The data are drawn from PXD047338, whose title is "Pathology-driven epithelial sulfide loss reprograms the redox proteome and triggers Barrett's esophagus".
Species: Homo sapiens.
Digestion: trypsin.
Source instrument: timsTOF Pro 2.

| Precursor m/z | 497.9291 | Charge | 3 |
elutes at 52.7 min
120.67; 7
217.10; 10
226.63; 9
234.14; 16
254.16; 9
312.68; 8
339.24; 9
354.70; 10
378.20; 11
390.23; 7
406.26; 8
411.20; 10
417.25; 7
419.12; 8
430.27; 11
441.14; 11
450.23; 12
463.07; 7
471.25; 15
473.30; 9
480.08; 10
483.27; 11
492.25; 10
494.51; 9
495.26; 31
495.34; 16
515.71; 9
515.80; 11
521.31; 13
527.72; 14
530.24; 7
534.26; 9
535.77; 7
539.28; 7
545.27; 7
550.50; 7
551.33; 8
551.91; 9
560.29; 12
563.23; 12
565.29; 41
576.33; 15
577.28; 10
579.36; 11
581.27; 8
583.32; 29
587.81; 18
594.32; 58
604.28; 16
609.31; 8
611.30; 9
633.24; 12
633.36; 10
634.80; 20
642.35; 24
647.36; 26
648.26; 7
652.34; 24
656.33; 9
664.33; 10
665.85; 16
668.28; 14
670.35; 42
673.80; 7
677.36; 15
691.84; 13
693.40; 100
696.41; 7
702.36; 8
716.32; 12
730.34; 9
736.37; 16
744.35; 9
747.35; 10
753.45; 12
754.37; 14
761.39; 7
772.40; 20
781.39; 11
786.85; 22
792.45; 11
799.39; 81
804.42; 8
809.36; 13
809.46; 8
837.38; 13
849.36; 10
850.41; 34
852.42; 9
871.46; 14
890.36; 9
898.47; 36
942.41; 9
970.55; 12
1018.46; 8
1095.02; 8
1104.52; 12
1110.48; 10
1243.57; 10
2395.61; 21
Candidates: {"PRLDTSEVVFNSK": 0.99}
PTMs: none | Elemental formula: C65H106N18O22 | Monoisotopic mass: 1490.7729 Da | Matched intensity: 34% | Backbone bonds with an ion: 7 of 12 | Species: Homo sapiens | Observed mass: 1490.765 Da | Cleavage: one end was not made by the enzyme | Order not fixed by the main ion series: P1-R2, L3-T5, F10-N11, S12-K13
Identified fragments: 234.14 is y2 | 254.16 is b2 | 492.25 is prec-NH3(3+) | 495.26 is y4 | 583.32 is b5 | 594.32 is y5 | 611.30 is y11-NH3(2+) | 642.35 is a6 | 652.34 is b6-H2O | 664.33 is b12-H2O(2+) | 670.35 is b6 | 693.40 is y6 | 781.39 is b7-H2O | 799.39 is b7 | 804.42 is y7-H2O | 898.47 is b8